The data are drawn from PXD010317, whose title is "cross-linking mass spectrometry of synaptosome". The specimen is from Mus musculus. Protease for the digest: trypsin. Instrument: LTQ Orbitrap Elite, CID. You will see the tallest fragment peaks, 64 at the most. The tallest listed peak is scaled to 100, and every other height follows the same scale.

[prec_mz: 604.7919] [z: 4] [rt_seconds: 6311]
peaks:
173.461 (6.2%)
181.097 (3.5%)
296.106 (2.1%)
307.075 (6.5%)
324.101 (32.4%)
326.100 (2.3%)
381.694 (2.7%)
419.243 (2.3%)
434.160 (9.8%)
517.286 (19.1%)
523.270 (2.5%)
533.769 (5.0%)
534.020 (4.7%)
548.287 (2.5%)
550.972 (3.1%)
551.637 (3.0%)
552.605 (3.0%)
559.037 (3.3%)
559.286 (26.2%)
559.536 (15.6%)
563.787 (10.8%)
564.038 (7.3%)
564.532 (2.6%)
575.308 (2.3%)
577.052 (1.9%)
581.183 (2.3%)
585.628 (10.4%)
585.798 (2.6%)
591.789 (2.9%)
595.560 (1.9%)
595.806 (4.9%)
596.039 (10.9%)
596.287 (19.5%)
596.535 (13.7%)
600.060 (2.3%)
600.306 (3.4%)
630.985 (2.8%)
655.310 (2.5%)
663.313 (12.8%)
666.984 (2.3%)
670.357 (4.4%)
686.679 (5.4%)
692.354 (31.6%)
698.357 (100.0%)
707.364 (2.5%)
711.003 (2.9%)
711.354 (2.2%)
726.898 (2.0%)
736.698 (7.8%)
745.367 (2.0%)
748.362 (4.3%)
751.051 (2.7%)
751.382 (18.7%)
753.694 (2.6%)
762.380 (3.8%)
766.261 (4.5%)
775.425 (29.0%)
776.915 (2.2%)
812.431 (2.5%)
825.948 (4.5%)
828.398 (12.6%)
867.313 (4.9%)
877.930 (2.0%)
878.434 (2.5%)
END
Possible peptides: {"YC[Carbamidomethyl]PC[Carbamidomethyl]GQTPLSQLLEHGSNARK": "90%"}
PTMs: carbamidomethylation on C2 and carbamidomethylation on C4 | Chemical formula: C101H162N32O33S2 | Calculated monoisotopic mass: 2415.1423 Da | Cleavages seen: 6 of 20 | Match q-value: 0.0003 | Precursor neutral mass: 2415.138 Da | Stretches of unproven order: Y1-C2, P3-C4, G5-Q6, S10-K21
Explained peaks: [(296.106, "a2"), (324.101, "b2"), (517.286, "y14^3+"), (550.972, "y15^3+"), (581.183, "b4"), (670.357, "y12^2+"), (698.357, "y19^3+"), (726.898, "y13^2+"), (766.261, "b6"), (775.425, "y14^2+"), (825.948, "y15^2+"), (867.313, "b7")]